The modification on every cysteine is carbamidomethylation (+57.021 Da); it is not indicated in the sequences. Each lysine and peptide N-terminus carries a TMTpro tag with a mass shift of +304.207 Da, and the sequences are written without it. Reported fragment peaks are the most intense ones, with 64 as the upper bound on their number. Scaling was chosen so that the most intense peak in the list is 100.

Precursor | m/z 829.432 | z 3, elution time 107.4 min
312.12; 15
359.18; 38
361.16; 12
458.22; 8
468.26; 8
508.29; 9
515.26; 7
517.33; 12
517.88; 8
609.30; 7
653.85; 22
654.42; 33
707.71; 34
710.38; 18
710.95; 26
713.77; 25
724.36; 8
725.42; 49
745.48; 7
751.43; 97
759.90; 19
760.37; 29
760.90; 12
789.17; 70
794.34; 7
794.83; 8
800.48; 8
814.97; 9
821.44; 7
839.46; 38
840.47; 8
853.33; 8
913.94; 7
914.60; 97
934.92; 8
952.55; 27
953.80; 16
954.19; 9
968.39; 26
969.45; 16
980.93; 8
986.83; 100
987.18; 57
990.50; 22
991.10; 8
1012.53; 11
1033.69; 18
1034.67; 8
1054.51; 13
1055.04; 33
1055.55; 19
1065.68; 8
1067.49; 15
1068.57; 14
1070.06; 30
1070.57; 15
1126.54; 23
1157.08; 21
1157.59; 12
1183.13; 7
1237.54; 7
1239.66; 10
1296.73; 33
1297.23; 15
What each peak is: y2 at 361.16 | y3 at 508.29 | y4 at 609.30 | y5 at 724.36 | y6 at 853.33 | y7 at 968.39 | y8 at 1067.49 | y10 at 1237.54 | b5 at 821.44 | b7 at 1033.69 | b10^2 at 653.85 | b11^2 at 710.38 | b12^2 at 760.37 | b16^2 at 990.50 | b18^2 at 1157.08 | y17-H2O^2 at 952.55 | b17-H2O^2 at 1054.51 | y7 iso1 at 969.45 | b7 iso1 at 1034.67
Proposed peptide: FLAANLVSEGLVDEDTFWR
Assignment confidence: 90%
Theoretical neutral mass: 2485.2814 Da; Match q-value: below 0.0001; Protein: Desferrioxamine E biosynthesis protein DesD, Siderophore synthetase superfamily, group C, Siderophore synthetase component, ligase (KY5_2924, A0A291Q8I5); Species: Streptomyces formicae; Measured neutral mass: 2485.274 Da; Stretches of unproven order: F1-N5, L6-V7, S8-E9

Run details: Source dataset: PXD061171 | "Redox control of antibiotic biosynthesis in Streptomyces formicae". The biological material was derived from Streptomyces formicae. Recorded for this sample: material: whole-cell biomass; medium: SFM agar; time: 5 days growth. The protease here was trypsin. Acquisition: CID on Orbitrap Eclipse. MS2 resolution: low (0.5 m/z tolerance).